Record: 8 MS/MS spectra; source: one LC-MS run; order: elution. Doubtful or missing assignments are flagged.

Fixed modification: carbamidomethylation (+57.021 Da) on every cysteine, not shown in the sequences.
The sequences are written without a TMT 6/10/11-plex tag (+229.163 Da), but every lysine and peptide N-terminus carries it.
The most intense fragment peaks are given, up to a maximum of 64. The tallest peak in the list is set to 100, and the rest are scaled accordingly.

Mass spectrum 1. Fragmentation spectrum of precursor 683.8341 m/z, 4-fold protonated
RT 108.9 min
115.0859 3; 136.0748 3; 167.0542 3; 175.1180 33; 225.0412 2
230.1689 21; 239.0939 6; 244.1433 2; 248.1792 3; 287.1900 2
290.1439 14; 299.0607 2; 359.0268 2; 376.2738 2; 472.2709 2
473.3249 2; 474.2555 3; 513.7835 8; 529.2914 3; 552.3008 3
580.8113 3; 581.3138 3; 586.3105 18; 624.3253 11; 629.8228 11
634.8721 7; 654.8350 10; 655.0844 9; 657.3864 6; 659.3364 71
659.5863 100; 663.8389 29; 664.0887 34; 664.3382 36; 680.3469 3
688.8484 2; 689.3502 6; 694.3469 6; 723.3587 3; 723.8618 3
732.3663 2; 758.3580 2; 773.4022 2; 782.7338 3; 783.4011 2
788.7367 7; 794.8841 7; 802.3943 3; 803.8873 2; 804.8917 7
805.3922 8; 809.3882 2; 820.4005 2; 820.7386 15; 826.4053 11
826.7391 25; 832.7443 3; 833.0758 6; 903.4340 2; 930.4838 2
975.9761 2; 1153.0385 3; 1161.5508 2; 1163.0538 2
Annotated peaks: y(1)+ +R at 175.1180 | y(2)+ +D at 290.1439 | y(7)++ at 474.2555 | y(9)++ +GV at 552.3008 | y(10)++ +G at 580.8113 | y(11)++ +S at 624.3253 | y(12)++ +E at 688.8484 | b(1)+ +G at 287.1900 | b(4)+ +GGA at 472.2709 | b(5)+ +G at 529.2914 | b(6)+ +G at 586.3105 | b(10)++ at 513.7835 | y(7)-NH3+ at 930.4838 | y(13)-H3PO4++ at 723.3587 | y(14)-H3PO4++ at 804.8917 | b(12)-H3PO4++ at 629.8228 | b(13)-H3PO4++ at 694.3469 | b(16)-H3PO4++ at 794.8841 | parent-H3PO4++++ at 659.3364 | immonium Y at 136.0748 | whole tag at 230.1689 | y(10)++ 13C at 581.3138 | parent-H3PO4++++ 13C at 659.5863 | y(13)-H3PO4++ 13C at 723.8618 | y(14)-H3PO4++ 13C at 805.3922
Candidates: {"GGGAGGVQGRYS[Phospho]ESGGVGGGKEDR": "99%"}
Modifications: phosphorylation on S12; Chemical formula: C103[13C]8H181N34[15N]2O42P; Calculated monoisotopic mass: 2731.3081 Da; Protein match: Uncharacterized protein (CHLRE_03g161550v5, A8IFZ1); Organism: Chlamydomonas reinhardtii; Order not shown by the fragments: G2-A4, V7-R10, Y11-S12, G16-V17, G18-E22

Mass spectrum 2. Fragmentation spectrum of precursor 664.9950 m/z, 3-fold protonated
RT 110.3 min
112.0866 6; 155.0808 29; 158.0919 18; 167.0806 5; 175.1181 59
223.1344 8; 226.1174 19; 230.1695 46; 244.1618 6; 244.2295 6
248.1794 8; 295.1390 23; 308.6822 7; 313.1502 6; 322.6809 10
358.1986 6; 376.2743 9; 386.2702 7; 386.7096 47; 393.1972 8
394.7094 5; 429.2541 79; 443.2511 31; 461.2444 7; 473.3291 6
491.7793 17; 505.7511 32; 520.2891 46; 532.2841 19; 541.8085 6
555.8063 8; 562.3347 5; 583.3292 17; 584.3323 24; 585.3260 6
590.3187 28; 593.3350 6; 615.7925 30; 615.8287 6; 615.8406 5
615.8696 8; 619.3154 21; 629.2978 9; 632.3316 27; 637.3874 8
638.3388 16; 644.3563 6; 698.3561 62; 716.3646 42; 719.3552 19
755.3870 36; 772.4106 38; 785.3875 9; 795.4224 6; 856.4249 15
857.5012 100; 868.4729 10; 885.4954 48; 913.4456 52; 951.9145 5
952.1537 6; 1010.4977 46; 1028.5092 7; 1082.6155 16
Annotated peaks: y(1)+ +R at 175.1181 | y(4)+ +TNA at 461.2444 | y(5)+ +A at 532.2841 | y(6)+ +S at 619.3154 | y(7)+ +P at 716.3646 | b(1)+ +R at 386.2702 | b(3)+ +EE at 644.3563 | b(3)++ at 322.6809 | b(4)++ +A at 358.1986 | b(5)+ +G at 772.4106 | b(5)++ at 386.7096 | b(6)+ +L at 885.4954 | b(6)++ at 443.2511 | b(7)++ +P at 491.7793 | b(8)++ +G at 520.2891 | b(9)++ +A at 555.8063 | y(1)-NH3+ at 158.0919 | y(8)-H3PO4+ at 785.3875 | y(8)-H3PO4++ at 393.1972 | y(9)-H3PO4+ at 856.4249 | y(10)-H3PO4+ at 913.4456 | y(11)-H3PO4+ at 1010.4977 | y(11)-H3PO4++ at 505.7511 | b(5)-NH3+ at 755.3870 | b(6)-NH3+ at 868.4729 | b(10)-H3PO4++ at 590.3187 | a(6)+ at 857.5012 | parent-H3PO4+++ at 632.3316 | int PG at 155.0808 | int PGA at 226.1174 | immonium R-NH3 at 112.0866 | whole tag at 230.1695
Candidates: {"REEAGLPGAS[Phospho]PSATNAR": "99%"}
Modifications: phosphorylation on S10; Chemical formula: C76[13C]4H135N25[15N]O31P; Calculated monoisotopic mass: 1991.9629 Da; Protein match: Fibrocystin-L (CHLRE_07g340450v5, A0A2K3DKH4); Organism: Chlamydomonas reinhardtii; Order not shown by the fragments: T14-A16

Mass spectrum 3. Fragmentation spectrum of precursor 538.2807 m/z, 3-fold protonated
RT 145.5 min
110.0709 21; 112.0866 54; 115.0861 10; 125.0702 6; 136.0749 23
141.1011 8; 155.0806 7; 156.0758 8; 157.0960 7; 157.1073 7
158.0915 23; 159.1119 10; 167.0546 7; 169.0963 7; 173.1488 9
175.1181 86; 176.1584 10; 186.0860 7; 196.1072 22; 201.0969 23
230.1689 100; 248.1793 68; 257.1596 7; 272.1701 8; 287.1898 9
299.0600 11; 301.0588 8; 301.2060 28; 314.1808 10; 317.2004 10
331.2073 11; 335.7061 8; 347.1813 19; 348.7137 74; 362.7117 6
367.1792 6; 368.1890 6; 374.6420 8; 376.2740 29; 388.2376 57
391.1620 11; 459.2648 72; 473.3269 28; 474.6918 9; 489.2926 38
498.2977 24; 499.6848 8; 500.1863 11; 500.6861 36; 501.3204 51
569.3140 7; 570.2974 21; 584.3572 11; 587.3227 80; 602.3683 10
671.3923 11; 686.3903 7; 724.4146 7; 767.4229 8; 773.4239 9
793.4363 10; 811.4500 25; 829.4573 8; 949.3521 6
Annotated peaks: y(1)+ +R at 175.1181 | y(3)+ +GV at 331.2073 | y(5)+ +GA at 459.2648 | y(6)+ +Q at 587.3227 | y(7)+ +V at 686.3903 | y(8)+ +S at 773.4239 | b(1)+ +A at 301.2060 | b(2)+ +S at 388.2376 | b(3)+ +L at 501.3204 | b(4)+ +T at 602.3683 | y(1)-H2O+ at 157.1073 | y(1)-NH3+ at 158.0915 | y(2)-NH3+ at 257.1596 | y(3)-NH3+ at 314.1808 | y(6)-NH3+ at 570.2974 | b(4)-H2O+ at 584.3572 | b(5)-H3PO4+ at 671.3923 | b(7)-H3PO4+ at 829.4573 | a(3)+ at 473.3269 | int GAG at 186.0860 | immonium R-NH3 at 112.0866 | whole tag at 230.1689
Candidates: {"ASLTS[Phospho]ASVQGAGVR": "90%", "ASLTSAS[Phospho]VQGAGVR": "5%"}
Modifications: phosphorylation on S5; Chemical formula: C61[13C]4H115N19[15N]O25P; Calculated monoisotopic mass: 1611.8184 Da; Protein match: Uncharacterized protein (CHLRE_15g636600v5, A0A2K3CWI5); Organism: Chlamydomonas reinhardtii; Order not shown by the fragments: S5-A6, G10-A11, G12-V13

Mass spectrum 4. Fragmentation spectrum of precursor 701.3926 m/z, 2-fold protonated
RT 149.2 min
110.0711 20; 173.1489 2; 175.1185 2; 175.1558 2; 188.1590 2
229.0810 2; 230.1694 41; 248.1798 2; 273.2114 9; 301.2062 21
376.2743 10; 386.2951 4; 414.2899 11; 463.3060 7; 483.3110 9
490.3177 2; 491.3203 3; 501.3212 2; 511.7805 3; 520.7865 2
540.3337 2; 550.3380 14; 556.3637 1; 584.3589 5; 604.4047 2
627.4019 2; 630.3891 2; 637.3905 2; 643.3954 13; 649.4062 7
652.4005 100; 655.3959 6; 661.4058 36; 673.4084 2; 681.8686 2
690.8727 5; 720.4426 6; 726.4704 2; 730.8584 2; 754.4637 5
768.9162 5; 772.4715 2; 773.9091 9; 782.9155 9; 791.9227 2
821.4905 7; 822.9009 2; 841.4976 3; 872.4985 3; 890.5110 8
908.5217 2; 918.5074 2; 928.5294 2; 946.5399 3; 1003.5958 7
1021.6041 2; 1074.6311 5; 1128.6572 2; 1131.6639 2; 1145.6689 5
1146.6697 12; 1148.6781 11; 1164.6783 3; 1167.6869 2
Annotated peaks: y(1)+ +K at 376.2743 | y(2)+ +S at 463.3060 | y(3)+ +S at 550.3380 | y(4)+ +V at 649.4062 | y(5)+ +A at 720.4426 | y(6)+ +T at 821.4905 | b(1)+ +A at 301.2062 | b(2)+ +L at 414.2899 | y(7)-H3PO4+ at 890.5110 | y(8)-H3PO4+ at 1003.5958 | b(3)-H3PO4+ at 483.3110 | b(4)-H3PO4+ at 584.3589 | b(5)-H3PO4+ at 655.3959 | b(6)-H3PO4+ at 754.4637 | b(7)-H3PO4+ at 841.4976 | b(8)-H3PO4+ at 928.5294 | a(1)+ at 273.2114 | a(2)+ at 386.2951 | parent-H3PO4++ at 652.4005 | whole tag at 230.1694
Candidates: {"ALS[Phospho]TAVSSK": "80%", "ALST[Phospho]AVSSK": "20%"}
Protein match: Uncharacterized protein (CHLRE_01g019900v5, A0A2K3E5Z8); Organism: Chlamydomonas reinhardtii

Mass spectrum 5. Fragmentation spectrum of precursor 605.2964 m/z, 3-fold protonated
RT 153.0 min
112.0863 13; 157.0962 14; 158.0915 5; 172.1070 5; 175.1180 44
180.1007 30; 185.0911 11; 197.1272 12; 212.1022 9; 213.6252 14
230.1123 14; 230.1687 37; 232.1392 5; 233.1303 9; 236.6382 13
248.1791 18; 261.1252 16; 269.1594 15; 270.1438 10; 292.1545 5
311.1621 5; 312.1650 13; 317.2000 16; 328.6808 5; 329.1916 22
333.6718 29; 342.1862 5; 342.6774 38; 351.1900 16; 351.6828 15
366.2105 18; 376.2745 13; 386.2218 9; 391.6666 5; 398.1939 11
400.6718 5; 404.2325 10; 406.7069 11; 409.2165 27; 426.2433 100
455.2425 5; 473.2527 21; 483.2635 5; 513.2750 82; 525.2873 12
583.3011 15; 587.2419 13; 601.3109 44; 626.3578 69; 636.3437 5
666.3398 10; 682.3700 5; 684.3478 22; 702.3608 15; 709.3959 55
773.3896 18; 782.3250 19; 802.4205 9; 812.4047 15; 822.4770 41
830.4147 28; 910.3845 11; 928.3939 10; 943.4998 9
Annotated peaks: y(1)+ +R at 175.1180 | y(2)+ +G at 232.1392 | y(3)+ +P at 329.1916 | y(4)+ +P at 426.2433 | y(4)++ at 213.6252 | y(5)+ +S at 513.2750 | y(6)+ +L at 626.3578 | y(7)+ +M[Oxidation] at 773.3896 | b(1)+ +S at 317.2000 | b(2)+ +S at 404.2325 | b(6)+ at 928.3939 | y(1)-NH3+ at 158.0915 | y(3)-NH3+ at 312.1650 | y(4)-NH3+ at 409.2165 | y(7)-CH4SO+ at 709.3959 | y(8)-CH4SO+ at 822.4770 | b(2)-H2O+ at 386.2218 | b(3)-H3PO4+ at 473.2527 | b(4)-H3PO4+ at 601.3109 | b(5)-H3PO4+ at 702.3608 | b(5)-H2O+ at 782.3250 | b(6)-H3PO4+ at 830.4147 | b(6)-H2O+ at 910.3845 | b(7)-H3PO4+ at 943.4998 | int SP-CO at 157.0962 | int SP at 185.0911 | int QT-H2O at 212.1022 | int QT at 230.1123 | int LM[Oxidation]-CO at 233.1303 | int LM[Oxidation] at 261.1252 | immonium R-NH3 at 112.0863 | whole tag at 230.1687
Candidates: {"SSS[Phospho]QTQLM[Oxidation]LSPPGR": "95%"}
Modifications: phosphorylation on S3 and oxidation on M8; Chemical formula: C69[13C]4H126N20[15N]O28PS; Calculated monoisotopic mass: 1812.8644 Da; Protein match: EF-hand domain-containing protein (CHLRE_09g401550v5, A0A2K3DCR9); Organism: Chlamydomonas reinhardtii; Order not shown by the fragments: S3-Q6

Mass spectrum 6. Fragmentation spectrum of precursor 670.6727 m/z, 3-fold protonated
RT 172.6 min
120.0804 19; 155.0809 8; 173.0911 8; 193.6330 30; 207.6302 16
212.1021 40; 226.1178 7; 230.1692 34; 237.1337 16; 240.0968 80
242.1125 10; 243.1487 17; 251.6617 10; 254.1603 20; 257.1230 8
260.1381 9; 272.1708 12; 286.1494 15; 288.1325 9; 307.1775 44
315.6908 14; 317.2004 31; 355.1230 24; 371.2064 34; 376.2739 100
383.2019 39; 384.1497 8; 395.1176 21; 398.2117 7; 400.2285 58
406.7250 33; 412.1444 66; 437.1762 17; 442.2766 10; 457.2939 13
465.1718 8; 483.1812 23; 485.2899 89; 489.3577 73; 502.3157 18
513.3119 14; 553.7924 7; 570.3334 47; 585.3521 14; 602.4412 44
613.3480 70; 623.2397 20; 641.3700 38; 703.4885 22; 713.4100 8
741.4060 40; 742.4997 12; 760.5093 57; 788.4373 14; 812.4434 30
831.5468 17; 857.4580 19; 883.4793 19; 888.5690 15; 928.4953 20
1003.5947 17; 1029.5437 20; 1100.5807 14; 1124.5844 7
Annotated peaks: y(3)+ +PRQ at 400.2285 | y(4)+ +L at 513.3119 | y(5)+ +G at 570.3334 | y(6)+ +A at 641.3700 | y(7)+ +F at 788.4373 | b(1)+ +S at 317.2004 | b(3)+ +PA at 485.2899 | b(4)+ +Q at 613.3480 | b(5)+ +Q at 741.4060 | b(6)+ +A at 812.4434 | b(7)+ +A at 883.4793 | y(2)-NH3+ at 286.1494 | y(3)-NH3+ at 383.2019 | y(8)-H3PO4+ at 857.4580 | y(9)-H3PO4+ at 928.4953 | y(10)-H3PO4+ at 1029.5437 | y(11)-H3PO4+ at 1100.5807 | b(10)-H3PO4+ at 1124.5844 | a(3)+ at 457.2939 | a(4)+ at 585.3521 | a(5)+ at 713.4100 | immonium F at 120.0804 | whole tag at 230.1692
Candidates: {"SPAQQAATAS[Phospho]FAGLPRQ": "95%"}
Modifications: phosphorylation on S10; Chemical formula: C81[13C]4H138N24[15N]O29P; Calculated monoisotopic mass: 2008.9934 Da; Protein match: Uncharacterized protein (CHLRE_08g375050v5, A8IZF3); Organism: Chlamydomonas reinhardtii; Order not shown by the fragments: P2-A3, T8-S10, P15-Q17

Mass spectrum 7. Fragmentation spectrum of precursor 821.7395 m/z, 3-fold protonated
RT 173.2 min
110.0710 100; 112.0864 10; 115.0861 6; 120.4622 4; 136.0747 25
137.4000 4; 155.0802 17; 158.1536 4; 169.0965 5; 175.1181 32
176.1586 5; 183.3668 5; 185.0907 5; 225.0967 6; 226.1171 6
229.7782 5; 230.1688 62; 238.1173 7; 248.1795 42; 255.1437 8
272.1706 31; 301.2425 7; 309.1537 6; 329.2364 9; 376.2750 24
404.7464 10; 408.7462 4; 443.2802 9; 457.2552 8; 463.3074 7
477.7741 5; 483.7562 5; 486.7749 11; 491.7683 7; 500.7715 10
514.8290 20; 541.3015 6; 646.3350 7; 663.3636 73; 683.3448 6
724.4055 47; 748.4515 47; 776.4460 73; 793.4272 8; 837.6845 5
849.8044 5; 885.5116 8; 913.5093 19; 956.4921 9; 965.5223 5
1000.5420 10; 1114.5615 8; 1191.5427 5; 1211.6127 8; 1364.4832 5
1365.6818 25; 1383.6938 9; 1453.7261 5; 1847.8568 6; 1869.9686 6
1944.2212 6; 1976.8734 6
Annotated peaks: y(1)+ +R at 175.1181 | y(2)+ +P at 272.1706 | y(6)+ at 724.4055 | b(1)+ +V at 329.2364 | b(2)+ +N at 443.2802 | b(4)+ +YG at 663.3636 | b(5)+ +I at 776.4460 | b(6)+ +H at 913.5093 | b(6)++ at 457.2552 | b(7)+ +S at 1000.5420 | b(7)++ at 500.7715 | y(2)-NH3+ at 255.1437 | y(7)-H3PO4+ at 793.4272 | y(8)-H3PO4+ at 956.4921 | y(10)-H3PO4+ at 1114.5615 | y(11)-H3PO4+ at 1211.6127 | y(13)-H3PO4+ at 1365.6818 | y(13)-H3PO4++ at 683.3448 | b(4)-NH3+ at 646.3350 | b(7)-H2O++ at 491.7683 | a(1)+ at 301.2425 | a(5)+ at 748.4515 | a(6)+ at 885.5116 | int PG at 155.0802 | int SP at 185.0907 | int HS at 225.0967 | int PQ at 226.1171 | int PGPG at 309.1537 | immonium H at 110.0710 | immonium R-NH3 at 112.0864 | immonium Y at 136.0747 | whole tag at 230.1688
Candidates: {"VNYGIHSPGPGTYS[Phospho]PQLNPR": "99%"}
Modifications: phosphorylation on S14; Chemical formula: C104[13C]4H165N29[15N]O34P; Calculated monoisotopic mass: 2462.1947 Da; Protein match: Uncharacterized protein (CHLRE_12g555378v5, A0A2K3D742); Organism: Chlamydomonas reinhardtii; Order not shown by the fragments: Y3-G4, P8-S14, P15-N18

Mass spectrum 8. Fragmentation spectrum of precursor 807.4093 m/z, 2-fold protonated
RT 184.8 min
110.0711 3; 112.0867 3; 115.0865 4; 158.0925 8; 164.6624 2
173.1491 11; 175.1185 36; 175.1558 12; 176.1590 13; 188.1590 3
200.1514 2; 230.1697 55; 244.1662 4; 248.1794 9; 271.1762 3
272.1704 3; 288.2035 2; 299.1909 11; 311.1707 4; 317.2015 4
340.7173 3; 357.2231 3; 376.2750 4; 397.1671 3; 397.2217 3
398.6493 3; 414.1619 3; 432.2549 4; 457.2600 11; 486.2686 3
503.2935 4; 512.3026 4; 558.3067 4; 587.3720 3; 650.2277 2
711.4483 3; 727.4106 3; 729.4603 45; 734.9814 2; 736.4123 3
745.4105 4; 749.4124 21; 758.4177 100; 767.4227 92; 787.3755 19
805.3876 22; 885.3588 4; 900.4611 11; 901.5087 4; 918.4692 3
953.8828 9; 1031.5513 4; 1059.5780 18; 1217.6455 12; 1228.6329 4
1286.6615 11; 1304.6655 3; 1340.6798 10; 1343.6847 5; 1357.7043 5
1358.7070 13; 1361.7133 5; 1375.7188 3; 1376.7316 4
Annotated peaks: y(1)+ +R at 175.1185 | y(2)+ +L at 288.2035 | y(4)+ +GS at 432.2549 | y(5)+ +A at 503.2935 | y(7)+ +IL at 729.4603 | y(9)+ +GD at 901.5087 | y(11)+ +GT at 1059.5780 | y(13)+ +GT at 1217.6455 | b(1)+ +S[Phospho] at 397.1671 | b(7)+ at 885.3588 | y(1)-NH3+ at 158.0925 | y(2)-NH3+ at 271.1762 | y(3)-H2O+ at 357.2231 | y(5)-NH3+ at 486.2686 | y(7)-H2O+ at 711.4483 | b(3)-H3PO4+ at 457.2600 | b(7)-H3PO4+ at 787.3755 | b(8)-H3PO4+ at 900.4611 | b(12)-H3PO4+ at 1228.6329 | parent-H3PO4++ at 758.4177 | immonium R-NH3 at 112.0867 | whole tag at 230.1697
Candidates: {"S[Phospho]GTGTGDILAGSLR": "95%"}
Modifications: phosphorylation on S1; Chemical formula: C61[13C]4H114N18[15N]O26P; Calculated monoisotopic mass: 1612.8025 Da; Protein match: Uncharacterized protein (CHLRE_14g630200v5, A0A2K3CYM6); Organism: Chlamydomonas reinhardtii; Order not shown by the fragments: G2-T3, G4-T5, G6-D7, G11-S12

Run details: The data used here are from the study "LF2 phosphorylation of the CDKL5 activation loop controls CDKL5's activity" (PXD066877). This sample is of Chlamydomonas reinhardtii origin. Sample conditions: method: TMT 6-plex, Q Exactive Plus. The proteins underwent trypsin digestion. Frag. method: HCD.